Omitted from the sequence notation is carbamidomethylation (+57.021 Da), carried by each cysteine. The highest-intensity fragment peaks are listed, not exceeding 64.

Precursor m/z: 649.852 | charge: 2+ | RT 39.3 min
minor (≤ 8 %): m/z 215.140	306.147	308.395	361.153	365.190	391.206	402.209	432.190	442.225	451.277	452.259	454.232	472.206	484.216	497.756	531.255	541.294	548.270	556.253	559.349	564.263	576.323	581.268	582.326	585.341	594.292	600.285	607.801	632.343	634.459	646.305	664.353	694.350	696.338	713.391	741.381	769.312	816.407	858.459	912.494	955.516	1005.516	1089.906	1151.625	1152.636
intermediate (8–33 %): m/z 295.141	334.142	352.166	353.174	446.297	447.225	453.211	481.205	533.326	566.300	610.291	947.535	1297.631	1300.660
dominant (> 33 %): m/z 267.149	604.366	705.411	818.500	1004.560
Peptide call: FFGEITASSLVK (0.99)
Elemental formula: C61H95N13O18
Monoisotopic mass: 1297.6918 Da
Organism: Caulobacter vibrioides
Fragment annotation:
| m/z | ion |
|---|---|
| 446.297 | y4 |
| 533.326 | y5 |
| 604.366 | y6 |
| 705.411 | y7 |
| 818.500 | y8 |
| 947.535 | y9 |
| 1004.560 | y10 |
| 1151.625 | y11 |
| 576.323 | y11(2+) |
| 295.141 | b2 |
| 352.166 | b3 |
| 481.205 | b4 |
| 594.292 | b5 |
| 267.149 | a2 |
| 453.211 | a4 |
| 566.300 | a5 |
| 215.140 | int(IT) |
| 447.225 | int(FGEI) |
| 1152.636 | y11 13C |

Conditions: Sample source (organism): Caulobacter vibrioides NA1000. Recorded for this sample: strain: NA1000; material: whole cells. The proteins had been digested by trypsin. Spectrometer: timsTOF Pro.